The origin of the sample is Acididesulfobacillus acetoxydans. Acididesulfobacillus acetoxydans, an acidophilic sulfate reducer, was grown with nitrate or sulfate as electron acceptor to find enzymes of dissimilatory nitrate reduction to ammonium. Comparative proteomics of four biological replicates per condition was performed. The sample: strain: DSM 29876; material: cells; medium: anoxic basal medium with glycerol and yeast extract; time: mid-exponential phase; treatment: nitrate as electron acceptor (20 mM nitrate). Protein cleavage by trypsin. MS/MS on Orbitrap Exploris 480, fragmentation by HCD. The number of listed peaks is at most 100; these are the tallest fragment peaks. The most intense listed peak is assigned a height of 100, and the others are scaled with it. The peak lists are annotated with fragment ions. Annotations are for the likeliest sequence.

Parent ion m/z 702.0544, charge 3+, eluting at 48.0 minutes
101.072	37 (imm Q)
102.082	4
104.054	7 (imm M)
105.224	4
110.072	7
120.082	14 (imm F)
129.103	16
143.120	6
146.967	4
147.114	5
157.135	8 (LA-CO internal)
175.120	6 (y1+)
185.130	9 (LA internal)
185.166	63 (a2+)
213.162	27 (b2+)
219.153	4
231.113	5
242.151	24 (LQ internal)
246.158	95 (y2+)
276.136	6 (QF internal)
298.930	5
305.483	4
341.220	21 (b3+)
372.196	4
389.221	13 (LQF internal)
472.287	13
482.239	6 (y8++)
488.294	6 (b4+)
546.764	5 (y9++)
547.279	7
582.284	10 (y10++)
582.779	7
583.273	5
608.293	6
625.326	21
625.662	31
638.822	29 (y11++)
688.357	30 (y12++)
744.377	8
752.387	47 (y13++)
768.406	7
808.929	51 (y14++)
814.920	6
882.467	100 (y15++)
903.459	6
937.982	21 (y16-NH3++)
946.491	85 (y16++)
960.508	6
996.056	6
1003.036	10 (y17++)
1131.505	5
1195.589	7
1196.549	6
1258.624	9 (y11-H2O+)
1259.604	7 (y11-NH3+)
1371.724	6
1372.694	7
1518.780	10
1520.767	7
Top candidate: VLQFLQVLAERMESVDAR - secure
Elemental formula: C92H154N26O28S
Monoisotopic mass: 2103.1147 Da
Backbone bonds with an ion: 12 of 17
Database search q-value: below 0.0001
From protein: MarR-type HTH domain protein (DEACI_0139, A0A8S0VVH8)
Residues: 132-149
Stretches of unproven order: R11-D16